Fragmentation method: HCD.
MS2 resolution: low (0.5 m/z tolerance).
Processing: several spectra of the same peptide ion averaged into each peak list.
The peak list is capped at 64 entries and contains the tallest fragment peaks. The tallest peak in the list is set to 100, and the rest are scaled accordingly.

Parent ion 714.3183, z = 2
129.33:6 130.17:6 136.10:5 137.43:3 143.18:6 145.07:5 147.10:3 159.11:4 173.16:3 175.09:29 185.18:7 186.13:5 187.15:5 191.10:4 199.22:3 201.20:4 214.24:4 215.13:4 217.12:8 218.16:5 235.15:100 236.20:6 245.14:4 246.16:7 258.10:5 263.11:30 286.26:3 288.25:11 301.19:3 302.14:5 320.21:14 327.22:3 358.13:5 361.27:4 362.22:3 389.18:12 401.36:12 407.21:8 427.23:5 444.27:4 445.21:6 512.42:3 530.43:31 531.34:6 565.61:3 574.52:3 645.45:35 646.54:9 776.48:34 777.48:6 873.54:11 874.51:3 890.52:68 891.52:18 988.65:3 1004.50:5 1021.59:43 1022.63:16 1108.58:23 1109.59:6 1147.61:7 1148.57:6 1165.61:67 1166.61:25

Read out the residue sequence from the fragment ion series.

Precursor m/z = 714.3183, charge = 2+, neutral mass = 1426.622 Da.

y series, reading in from the C-terminus, initial value water plus a proton (19.018):
y1 175.09: +156.07 = R
y2 288.25: +113.16 = L/I
y3 401.36: +113.11 = L/I
y4 530.43: +129.07 = E
y5 645.45: +115.02 = D
y6 776.48: +131.03 = M
y7 890.52: +114.04 = N
y8 1021.59: +131.07 = M
y9 1108.58: +86.99 = S
y10 1165.61: +57.03 = G
Step from the final y ion to the whole peptide (MH+): 262.02 = possibly D + F, or D + M(+15.99), or M + M, or V + Y (order not shown)

Reading the b ions from the N-terminus, with a proton (1.007) as the start:
b2 263.11: +262.10 = possibly D + F, or D + M(+15.99), or M + M, or V + Y (order not shown)
b3 320.21: +57.10 = G
b4 407.21: +87.00 = S

From these steps alone: [gap 262.10]GSMNMDELLR. Any L could be I.

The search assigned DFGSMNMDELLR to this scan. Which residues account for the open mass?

262.10 = DF (calculated 262.095)
Whole peptide: calculated 1426.622 Da, measured 1426.622.

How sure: high
Matched peaks: y1 175.09; a2 235.15; b2-H2O 245.14; b2-NH3 246.16; b2 263.11; y2 288.25; b3-H2O 302.14; b3 320.21; b4-H2O 389.18; y3 401.36; b4 407.21; y4-H2O 512.42; y4 530.43; y4 isotope 531.34; y5 645.45; y5 isotope 646.54; y6 776.48; y6 isotope 777.48; y7-NH3 873.54; y7-NH3 isotope 874.51; y7 890.52; y7 isotope 891.52; y8-NH3 1004.50; y8 1021.59; y8 isotope 1022.63; y9 1108.58; y9 isotope 1109.59; y10-H2O 1147.61; y10 1165.61; y10 isotope 1166.61